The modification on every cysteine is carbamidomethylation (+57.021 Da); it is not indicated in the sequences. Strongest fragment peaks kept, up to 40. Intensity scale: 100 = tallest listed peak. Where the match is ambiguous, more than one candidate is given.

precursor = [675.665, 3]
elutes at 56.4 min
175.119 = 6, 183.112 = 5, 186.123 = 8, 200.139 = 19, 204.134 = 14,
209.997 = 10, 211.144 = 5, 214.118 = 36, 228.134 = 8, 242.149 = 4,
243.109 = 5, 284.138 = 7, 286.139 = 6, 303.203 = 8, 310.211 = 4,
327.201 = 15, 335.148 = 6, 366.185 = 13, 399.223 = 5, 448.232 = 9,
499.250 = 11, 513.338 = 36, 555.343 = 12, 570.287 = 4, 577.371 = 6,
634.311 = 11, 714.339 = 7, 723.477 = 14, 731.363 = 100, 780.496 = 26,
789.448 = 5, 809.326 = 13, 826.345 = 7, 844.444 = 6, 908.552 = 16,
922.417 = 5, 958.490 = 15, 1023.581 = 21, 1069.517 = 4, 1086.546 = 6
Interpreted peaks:
175.119	y1 +R
335.148	y2 +C
448.232	y3 +L
634.311	y4 +W
731.363	y5 +P
366.185	y5²⁺
844.444	y6 +L
958.490	y7 +N
1086.546	y8 +Q
228.134	b2 +NL
826.345	b7
714.339	y5-NH3
1069.517	y8-NH3
809.326	b7-NH3
922.417	b8-NH3
200.139	a2
211.144	int LP
242.149	int LQ
243.109	int QN
284.138	int PW
Candidate sequences:
- NLGCYFALQNLPWLCR (almost certain)
Molecular formula: C92H137N25O23S2; Calculated monoisotopic mass: 2023.9761 Da; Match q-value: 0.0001; Species: Toxoplasma gondii; Neutral mass: 2023.973 Da

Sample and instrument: Derived from Toxoplasma gondii GT1. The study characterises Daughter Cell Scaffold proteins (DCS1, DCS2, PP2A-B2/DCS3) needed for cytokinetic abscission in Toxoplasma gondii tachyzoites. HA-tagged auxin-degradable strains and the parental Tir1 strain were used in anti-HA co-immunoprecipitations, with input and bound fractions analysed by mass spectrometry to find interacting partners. Recorded for this sample: material: tachyzoites. Proteins were cut into peptides with trypsin. Note that the instrument was Q Exactive.